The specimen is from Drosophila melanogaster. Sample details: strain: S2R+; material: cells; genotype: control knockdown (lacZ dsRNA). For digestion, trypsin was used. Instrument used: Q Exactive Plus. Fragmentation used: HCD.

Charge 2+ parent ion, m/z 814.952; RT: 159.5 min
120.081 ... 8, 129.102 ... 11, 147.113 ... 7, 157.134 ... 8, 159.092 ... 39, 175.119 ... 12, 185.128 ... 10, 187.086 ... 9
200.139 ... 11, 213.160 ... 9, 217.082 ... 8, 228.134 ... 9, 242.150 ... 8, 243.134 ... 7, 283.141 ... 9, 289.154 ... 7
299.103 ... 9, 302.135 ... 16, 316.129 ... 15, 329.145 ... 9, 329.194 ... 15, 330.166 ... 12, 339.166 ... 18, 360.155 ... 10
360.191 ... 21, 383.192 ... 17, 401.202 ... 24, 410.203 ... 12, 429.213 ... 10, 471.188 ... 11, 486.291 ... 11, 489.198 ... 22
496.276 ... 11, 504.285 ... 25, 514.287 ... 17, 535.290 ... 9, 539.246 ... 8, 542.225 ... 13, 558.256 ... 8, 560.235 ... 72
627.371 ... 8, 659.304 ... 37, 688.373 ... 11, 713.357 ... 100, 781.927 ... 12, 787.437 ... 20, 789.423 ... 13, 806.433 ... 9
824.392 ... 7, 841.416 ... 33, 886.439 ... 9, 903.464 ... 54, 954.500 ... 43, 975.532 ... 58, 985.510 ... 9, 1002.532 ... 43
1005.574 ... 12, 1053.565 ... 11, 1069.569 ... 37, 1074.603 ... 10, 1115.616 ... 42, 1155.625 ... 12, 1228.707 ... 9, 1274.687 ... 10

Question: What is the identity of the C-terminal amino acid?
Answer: R, arginine.

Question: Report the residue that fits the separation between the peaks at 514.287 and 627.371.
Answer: The spacing comes out at 113.084. That corresponds to leucine or isoleucine (L/I), residue mass 113.084.

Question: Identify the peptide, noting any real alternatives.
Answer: ALSEILVNTANSAVAR
How sure: 0.99

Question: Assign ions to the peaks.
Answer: 903.464 y9; 1002.532 y10; 1115.616 y11; 401.202 b4; 514.287 b5; 383.192 b4-H2O; 789.423 y8; 330.166 internal LSE; 175.119 y1; 496.276 b5-H2O; 688.373 y7; 486.291 a5; 185.128 b2; 886.439 y9-NH3; 1228.707 y12; 806.433 precursor-NH3(2+); 985.510 y10-NH3; 242.150 internal AVA; 157.134 a2; 627.371 b6

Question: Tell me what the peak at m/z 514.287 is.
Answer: The peak at m/z 514.287 is assigned to b5, which represents the first 5 residues (ALSEI), charge 1+.

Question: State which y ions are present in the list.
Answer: y1, y7, y8, y9, y10, y11 and y12.

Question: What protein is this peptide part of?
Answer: Importin subunit beta (Fs(2)Ket, O18388), residues 45 to 60.

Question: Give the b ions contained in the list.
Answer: b2, b4, b5 and b6.